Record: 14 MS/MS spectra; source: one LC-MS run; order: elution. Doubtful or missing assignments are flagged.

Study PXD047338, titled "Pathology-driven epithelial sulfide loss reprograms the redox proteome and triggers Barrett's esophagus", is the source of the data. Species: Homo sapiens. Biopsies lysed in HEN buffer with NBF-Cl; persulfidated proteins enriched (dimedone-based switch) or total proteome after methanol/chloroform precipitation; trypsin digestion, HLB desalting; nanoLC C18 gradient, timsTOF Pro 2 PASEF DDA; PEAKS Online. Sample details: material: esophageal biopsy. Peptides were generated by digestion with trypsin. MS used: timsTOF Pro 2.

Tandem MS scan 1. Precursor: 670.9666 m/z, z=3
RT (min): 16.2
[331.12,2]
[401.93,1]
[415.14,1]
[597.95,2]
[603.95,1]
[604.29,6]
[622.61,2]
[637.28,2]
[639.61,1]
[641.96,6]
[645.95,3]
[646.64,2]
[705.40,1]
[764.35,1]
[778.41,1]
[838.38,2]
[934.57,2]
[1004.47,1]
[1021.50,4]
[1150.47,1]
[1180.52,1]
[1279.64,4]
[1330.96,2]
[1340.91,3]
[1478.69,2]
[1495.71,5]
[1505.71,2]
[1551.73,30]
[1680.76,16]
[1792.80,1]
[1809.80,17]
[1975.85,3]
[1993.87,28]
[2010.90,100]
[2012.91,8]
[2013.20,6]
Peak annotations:
m/z 1021.50: y8
m/z 1551.73: y13
m/z 1680.76: y14
m/z 1809.80: y15
m/z 603.95: y15^3
m/z 641.96: y16^3
m/z 331.12: b3
m/z 1004.47: y8-17
m/z 1792.80: y15-17
m/z 2010.90: precursor
Putative peptide: SNEEGSEEKGP(ox)EVREYR
Confidence in the match: 0.35

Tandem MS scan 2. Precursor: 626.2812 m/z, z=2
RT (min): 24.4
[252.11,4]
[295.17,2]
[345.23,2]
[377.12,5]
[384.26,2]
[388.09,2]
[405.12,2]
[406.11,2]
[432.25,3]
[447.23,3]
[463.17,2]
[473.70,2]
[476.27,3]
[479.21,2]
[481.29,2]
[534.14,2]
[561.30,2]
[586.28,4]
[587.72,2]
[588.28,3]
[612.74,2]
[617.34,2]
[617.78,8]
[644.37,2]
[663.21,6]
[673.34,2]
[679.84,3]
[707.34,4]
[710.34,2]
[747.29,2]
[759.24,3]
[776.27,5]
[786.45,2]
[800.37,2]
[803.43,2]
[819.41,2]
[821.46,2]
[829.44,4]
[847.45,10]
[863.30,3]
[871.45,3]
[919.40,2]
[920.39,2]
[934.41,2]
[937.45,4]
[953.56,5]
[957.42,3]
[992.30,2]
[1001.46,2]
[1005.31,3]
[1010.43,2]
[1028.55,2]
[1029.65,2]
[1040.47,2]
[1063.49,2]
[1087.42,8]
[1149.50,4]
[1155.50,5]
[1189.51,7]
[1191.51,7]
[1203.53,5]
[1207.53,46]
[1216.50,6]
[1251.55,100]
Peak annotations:
m/z 476.27: y4
m/z 847.45: y7
m/z 252.11: b2
m/z 534.14: b4
m/z 663.21: b5
m/z 776.27: b6
m/z 863.30: b7
m/z 829.44: y7-18
m/z 388.09: b3-17
m/z 759.24: b6-17
m/z 1251.55: precursor
Putative peptide: NHEEEISTLR plus an aluminium ion in place of three protons (+23.958 Da), site not determined
Confidence in the match: 0.40

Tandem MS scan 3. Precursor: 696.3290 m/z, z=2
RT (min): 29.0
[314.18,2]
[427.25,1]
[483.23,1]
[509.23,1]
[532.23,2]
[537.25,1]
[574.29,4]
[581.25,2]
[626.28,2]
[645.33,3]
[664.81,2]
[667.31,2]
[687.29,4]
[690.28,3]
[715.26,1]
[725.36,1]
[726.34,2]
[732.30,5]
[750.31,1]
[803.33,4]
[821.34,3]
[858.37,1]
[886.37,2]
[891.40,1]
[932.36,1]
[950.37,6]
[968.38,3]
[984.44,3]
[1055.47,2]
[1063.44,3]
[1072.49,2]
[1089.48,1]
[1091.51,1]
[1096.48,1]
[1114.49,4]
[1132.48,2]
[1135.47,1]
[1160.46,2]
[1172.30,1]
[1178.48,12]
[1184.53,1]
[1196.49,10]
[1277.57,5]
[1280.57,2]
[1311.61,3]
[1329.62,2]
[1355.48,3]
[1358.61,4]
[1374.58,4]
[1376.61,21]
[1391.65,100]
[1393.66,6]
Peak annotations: none
Putative peptide: no confident match

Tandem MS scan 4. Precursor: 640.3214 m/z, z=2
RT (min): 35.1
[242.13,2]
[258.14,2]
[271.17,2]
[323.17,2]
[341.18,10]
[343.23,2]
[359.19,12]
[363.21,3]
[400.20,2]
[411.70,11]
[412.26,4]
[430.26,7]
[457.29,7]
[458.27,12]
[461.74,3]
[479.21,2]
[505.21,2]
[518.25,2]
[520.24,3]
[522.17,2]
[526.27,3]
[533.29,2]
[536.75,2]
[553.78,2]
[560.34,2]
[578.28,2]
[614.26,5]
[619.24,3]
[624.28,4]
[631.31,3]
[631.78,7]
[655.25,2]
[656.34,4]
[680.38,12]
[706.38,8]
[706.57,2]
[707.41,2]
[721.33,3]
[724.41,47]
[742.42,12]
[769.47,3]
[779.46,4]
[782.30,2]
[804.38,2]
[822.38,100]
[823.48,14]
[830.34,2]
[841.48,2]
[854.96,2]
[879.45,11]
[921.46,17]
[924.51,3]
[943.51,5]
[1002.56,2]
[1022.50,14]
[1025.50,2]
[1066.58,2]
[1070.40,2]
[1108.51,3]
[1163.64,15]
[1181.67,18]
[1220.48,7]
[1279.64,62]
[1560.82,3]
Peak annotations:
m/z 457.29: y4
m/z 624.28: y5
m/z 822.38: y7
m/z 411.70: y7^2
m/z 921.46: y8
m/z 1022.50: y9
m/z 258.14: b3
m/z 359.19: b4
m/z 458.27: b5
m/z 724.41: y7-98
m/z 804.38: y7-18
m/z 823.48: y8-98
m/z 924.51: y9-98
m/z 341.18: b4-18
m/z 430.26: a5
m/z 631.31: precursor-18^2
m/z 1279.64: precursor
Putative peptide: SGLTVPTS(ph)PKGR
Confidence in the match: 0.85
Chemical formula: C51H91N16O20P
Matched intensity: 63%
Stretches of unproven order: S1-L3, P6-T7, P9-R12

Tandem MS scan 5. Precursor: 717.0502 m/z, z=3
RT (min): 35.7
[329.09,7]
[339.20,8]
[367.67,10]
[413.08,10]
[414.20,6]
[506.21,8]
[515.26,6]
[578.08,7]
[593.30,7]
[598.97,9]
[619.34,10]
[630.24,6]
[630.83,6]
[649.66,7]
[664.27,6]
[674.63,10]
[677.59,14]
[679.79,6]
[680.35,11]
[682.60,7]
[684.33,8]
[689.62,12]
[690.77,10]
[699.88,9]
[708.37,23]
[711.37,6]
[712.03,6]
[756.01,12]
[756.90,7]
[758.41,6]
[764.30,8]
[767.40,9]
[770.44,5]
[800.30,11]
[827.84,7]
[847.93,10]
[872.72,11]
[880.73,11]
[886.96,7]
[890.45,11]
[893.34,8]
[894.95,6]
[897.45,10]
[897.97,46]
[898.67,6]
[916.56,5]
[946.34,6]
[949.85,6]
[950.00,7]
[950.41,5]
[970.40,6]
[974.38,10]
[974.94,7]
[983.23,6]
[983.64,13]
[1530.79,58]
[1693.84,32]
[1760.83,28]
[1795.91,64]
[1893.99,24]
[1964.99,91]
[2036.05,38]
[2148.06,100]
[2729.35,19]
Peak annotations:
m/z 916.56: y8
m/z 708.37: y13^2
m/z 1530.79: y14
m/z 1693.84: y15
m/z 897.97: y16^2
m/z 1893.99: y17
m/z 1964.99: y18
m/z 2036.05: y19
m/z 619.34: b6
m/z 890.45: b9
m/z 894.95: b17^2
m/z 770.44: y7-18
m/z 699.88: y13-17^2
m/z 756.90: y14-18^2
m/z 711.37: precursor-17^3
Putative peptide: LAAVTYN(deam)GVDNNKNKGQLTK
Confidence in the match: 0.80
Other contenders: LAAVTYNGVDNN(deam)KNKGQLTK (0.10); LAAVTYNGVDN(deam)NKNKGQLTK (0.05)

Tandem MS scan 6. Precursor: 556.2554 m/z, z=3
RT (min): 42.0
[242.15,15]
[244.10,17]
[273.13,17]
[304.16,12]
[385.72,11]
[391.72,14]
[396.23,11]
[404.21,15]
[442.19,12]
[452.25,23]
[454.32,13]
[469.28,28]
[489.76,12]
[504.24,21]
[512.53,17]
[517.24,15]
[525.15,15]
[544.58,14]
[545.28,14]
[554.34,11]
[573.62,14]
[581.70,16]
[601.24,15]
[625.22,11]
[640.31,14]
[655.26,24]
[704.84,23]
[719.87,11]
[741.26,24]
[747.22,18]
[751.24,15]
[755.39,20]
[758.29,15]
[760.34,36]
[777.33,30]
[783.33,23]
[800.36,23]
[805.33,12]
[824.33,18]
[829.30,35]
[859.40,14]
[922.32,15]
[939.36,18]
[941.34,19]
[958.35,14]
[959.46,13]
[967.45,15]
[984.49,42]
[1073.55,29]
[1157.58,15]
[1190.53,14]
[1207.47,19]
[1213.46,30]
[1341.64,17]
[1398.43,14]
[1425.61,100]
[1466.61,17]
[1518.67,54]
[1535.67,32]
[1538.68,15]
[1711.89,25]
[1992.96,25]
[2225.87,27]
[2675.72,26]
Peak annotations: none
Putative peptide: unassigned

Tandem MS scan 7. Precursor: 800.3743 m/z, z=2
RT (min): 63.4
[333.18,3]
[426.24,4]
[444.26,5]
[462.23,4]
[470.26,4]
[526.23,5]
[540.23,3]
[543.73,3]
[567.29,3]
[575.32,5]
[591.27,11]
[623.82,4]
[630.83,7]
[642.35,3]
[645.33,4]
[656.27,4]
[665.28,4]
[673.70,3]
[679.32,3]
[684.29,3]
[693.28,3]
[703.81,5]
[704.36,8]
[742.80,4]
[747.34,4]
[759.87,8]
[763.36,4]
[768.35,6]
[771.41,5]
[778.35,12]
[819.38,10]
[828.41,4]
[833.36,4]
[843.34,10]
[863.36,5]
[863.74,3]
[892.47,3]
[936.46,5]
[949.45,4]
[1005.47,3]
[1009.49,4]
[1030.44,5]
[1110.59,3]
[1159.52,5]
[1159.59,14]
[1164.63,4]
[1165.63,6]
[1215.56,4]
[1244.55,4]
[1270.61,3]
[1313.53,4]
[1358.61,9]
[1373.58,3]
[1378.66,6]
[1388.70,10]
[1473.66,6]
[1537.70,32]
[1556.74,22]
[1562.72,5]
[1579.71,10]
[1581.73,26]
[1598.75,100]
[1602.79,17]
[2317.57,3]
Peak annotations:
m/z 333.18: y3
m/z 462.23: y4
m/z 591.27: y5
m/z 704.36: y6
m/z 843.34: y7
m/z 1373.58: y13
m/z 470.26: b5
m/z 1009.49: b10
Putative peptide: ILGADTSVDLEETGR + an aluminium ion in place of three protons (+23.958 Da) (site open)
Confidence in the match: 0.40

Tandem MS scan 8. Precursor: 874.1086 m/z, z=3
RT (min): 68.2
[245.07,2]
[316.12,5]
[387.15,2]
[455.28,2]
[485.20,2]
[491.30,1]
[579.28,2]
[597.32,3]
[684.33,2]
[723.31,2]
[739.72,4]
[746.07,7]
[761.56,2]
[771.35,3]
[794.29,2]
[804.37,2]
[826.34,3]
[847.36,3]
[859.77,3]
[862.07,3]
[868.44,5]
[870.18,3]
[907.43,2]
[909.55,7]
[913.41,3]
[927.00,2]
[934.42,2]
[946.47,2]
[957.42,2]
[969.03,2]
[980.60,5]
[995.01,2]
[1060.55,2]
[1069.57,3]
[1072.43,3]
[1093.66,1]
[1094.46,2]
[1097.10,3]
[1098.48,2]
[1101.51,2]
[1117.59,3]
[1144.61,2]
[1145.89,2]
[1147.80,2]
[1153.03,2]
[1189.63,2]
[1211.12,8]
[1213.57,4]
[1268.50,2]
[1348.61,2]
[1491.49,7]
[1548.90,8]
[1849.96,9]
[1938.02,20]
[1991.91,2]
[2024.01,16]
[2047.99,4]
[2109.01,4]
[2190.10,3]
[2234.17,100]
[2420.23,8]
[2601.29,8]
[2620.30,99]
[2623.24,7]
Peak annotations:
m/z 909.55: y8
m/z 455.28: y8^2
m/z 980.60: y9
m/z 1093.66: y10
m/z 1548.90: y14
m/z 1849.96: y17
m/z 969.03: y18^2
m/z 2024.01: y19
m/z 2234.17: y21
m/z 1117.59: y21^2
m/z 2420.23: y23
m/z 316.12: b3
m/z 387.15: b4
m/z 684.33: b7
m/z 771.35: b8
m/z 957.42: b10
m/z 1072.43: b11
m/z 1060.55: y20-17^2
m/z 1144.61: y22-17^2
m/z 579.28: b6-18
m/z 868.44: precursor-17^3
m/z 2620.30: precursor
Putative peptide: AEDAPLSSGEDPN(deam)SRLAPLTTPKPR
Confidence in the match: 0.65
Other contenders: AEDAPLSSGEDPNSR(cit)LAPLTTPKPR (0.15)

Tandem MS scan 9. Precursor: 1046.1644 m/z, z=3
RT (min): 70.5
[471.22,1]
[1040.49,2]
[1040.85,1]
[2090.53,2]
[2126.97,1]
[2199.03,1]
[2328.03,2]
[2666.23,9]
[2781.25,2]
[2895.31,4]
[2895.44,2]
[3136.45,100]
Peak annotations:
m/z 2199.03: y17
m/z 2895.31: y23
m/z 471.22: b4
m/z 1040.49: precursor-17^3
Putative peptide: LQNDPQLEAEYQQLQEDHQR(me)QDQLR
Confidence in the match: 0.05
Other contenders: LQNDPQLEAEYQQLQE(me)DHQRQDQLR (0.05); LQNDPQLEAE(me)YQQLQEDHQRQDQLR (0.05); LQNDPQLE(me)AEYQQLQEDHQRQDQLR (0.05)

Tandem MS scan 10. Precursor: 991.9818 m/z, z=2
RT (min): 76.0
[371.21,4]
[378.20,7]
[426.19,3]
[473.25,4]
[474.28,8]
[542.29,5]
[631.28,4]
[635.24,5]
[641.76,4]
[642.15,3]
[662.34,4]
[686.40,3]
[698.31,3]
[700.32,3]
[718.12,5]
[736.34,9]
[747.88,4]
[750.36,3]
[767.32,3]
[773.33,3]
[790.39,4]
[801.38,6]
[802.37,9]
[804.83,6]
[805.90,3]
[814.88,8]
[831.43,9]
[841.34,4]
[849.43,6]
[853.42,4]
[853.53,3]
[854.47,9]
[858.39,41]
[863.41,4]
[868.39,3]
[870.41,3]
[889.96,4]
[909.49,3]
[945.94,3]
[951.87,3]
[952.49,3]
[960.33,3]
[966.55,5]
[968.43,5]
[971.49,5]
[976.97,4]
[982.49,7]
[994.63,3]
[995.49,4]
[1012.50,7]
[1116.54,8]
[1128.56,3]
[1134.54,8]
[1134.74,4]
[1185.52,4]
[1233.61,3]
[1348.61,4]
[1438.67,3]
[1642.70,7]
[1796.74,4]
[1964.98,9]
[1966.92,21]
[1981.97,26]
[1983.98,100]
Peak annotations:
m/z 801.38: y7
m/z 858.39: y8
m/z 971.49: y9
m/z 1134.54: y10
m/z 1233.61: y11
m/z 378.20: b3
m/z 750.36: b7
m/z 849.43: b8
m/z 1012.50: b9
m/z 1116.54: y10-18
m/z 831.43: b8-18
Putative peptide: IYTISGDVYIGPDDAQQK
Confidence in the match: 0.90
Chemical formula: C88H135N21O31
Matched intensity: 22%
Stretches of unproven order: I1-T3, I4-D7, P12-K18

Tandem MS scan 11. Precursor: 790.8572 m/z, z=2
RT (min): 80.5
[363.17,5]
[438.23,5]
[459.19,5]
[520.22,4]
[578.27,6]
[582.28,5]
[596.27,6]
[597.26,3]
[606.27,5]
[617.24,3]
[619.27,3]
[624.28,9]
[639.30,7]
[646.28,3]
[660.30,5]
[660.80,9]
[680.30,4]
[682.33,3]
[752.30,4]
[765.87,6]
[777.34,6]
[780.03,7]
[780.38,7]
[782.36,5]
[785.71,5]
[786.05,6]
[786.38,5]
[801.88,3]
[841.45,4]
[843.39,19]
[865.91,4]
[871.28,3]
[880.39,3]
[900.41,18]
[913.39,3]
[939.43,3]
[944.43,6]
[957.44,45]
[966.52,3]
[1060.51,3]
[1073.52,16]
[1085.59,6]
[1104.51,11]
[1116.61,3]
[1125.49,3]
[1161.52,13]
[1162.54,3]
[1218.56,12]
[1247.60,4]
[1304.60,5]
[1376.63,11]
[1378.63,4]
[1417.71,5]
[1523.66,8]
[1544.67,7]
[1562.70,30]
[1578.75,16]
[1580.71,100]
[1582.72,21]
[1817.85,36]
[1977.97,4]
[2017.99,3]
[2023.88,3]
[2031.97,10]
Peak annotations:
m/z 438.23: y4
m/z 582.28: y6
m/z 639.30: y7
m/z 786.38: y8
m/z 843.39: y9
m/z 900.41: y10
m/z 957.44: y11
m/z 1104.51: y12
m/z 1161.52: y13
m/z 1218.56: y14
m/z 660.30: y15^2
m/z 1376.63: y16
m/z 1523.66: y17
m/z 363.17: b4
m/z 624.28: b7
m/z 939.43: y11-18
m/z 680.30: y16-17^2
m/z 459.19: b6-18
m/z 606.27: b7-18
m/z 777.34: b10-18
m/z 1125.49: b14-18
m/z 782.36: precursor-17^2
m/z 1580.71: precursor
Putative peptide: GFGTGGFGGGFGGSFSGK
Confidence in the match: 0.99
Chemical formula: C72H97N19O22
Matched intensity: 52%
Stretches of unproven order: G13-S14, F15-K18

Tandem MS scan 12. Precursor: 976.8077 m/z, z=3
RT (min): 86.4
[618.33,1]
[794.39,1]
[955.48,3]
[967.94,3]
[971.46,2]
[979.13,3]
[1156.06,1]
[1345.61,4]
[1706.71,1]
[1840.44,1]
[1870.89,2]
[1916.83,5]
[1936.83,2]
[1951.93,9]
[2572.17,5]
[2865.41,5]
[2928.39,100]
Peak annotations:
m/z 1156.06: y20^2
m/z 618.33: b5
m/z 1345.61: b12
m/z 2572.17: b22
m/z 1916.83: b17-17
m/z 955.48: precursor-64^3
Putative peptide: KLNFN(deam)GEGEPEELM(ox)VDNWRPAQPLK
Confidence in the match: 0.50
Other contenders: KLN(deam)FNGEGEPEELM(ox)VDNWRPAQPLK (0.05)

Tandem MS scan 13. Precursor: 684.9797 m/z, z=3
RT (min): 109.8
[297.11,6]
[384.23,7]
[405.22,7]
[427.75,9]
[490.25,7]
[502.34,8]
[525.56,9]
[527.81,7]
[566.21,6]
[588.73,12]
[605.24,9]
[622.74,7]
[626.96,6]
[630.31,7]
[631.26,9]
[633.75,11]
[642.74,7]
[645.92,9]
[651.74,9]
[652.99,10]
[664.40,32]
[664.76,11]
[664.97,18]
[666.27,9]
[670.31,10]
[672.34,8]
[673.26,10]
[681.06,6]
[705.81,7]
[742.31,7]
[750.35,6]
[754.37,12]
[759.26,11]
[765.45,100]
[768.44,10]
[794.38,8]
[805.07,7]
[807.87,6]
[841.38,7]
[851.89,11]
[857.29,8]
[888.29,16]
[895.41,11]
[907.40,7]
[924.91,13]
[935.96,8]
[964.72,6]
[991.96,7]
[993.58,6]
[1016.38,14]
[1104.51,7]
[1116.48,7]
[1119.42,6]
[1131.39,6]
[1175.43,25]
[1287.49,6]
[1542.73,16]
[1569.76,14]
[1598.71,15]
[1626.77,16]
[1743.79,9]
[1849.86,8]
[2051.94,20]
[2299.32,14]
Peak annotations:
m/z 664.40: y5
m/z 765.45: y6
m/z 1175.43: b10
Putative peptide: GFFDPNTEENLTYLQLK, carrying an aluminium ion in place of three protons (+23.958 Da) at an undetermined site
Confidence in the match: 0.40

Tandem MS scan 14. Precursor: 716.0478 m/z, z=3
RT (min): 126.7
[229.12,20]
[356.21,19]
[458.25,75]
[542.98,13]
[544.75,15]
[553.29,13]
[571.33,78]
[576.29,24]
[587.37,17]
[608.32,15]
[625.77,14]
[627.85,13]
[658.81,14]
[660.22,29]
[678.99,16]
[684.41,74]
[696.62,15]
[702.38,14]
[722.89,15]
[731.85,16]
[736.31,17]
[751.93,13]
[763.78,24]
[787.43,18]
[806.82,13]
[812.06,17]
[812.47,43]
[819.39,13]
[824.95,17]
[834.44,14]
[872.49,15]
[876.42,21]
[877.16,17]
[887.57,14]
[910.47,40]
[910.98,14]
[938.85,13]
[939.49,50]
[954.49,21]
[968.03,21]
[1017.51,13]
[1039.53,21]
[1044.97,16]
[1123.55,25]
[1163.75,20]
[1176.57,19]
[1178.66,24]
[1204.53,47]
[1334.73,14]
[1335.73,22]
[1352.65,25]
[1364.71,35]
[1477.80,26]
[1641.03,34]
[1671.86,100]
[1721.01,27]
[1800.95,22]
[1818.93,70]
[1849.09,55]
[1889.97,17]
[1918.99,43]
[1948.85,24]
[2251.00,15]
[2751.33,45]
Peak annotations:
m/z 458.25: y3
m/z 571.33: y4
m/z 684.41: y5
m/z 812.47: y6
m/z 1671.86: y14
m/z 1818.93: y15
m/z 229.12: b2
m/z 731.85: b13^2
m/z 1178.66: y10-98
m/z 751.93: y13-98^2
m/z 968.03: y17-98^2
m/z 939.49: b9-98
m/z 1204.53: b11-17
m/z 658.81: b12-18^2
m/z 1364.71: b13-98
m/z 1477.80: b14-98
Putative peptide: LDVFARPAS(ph)PSLQLLPWR
Confidence in the match: 0.80
Other contenders: LDVFARPASPS(ph)LQLLPWR (0.10)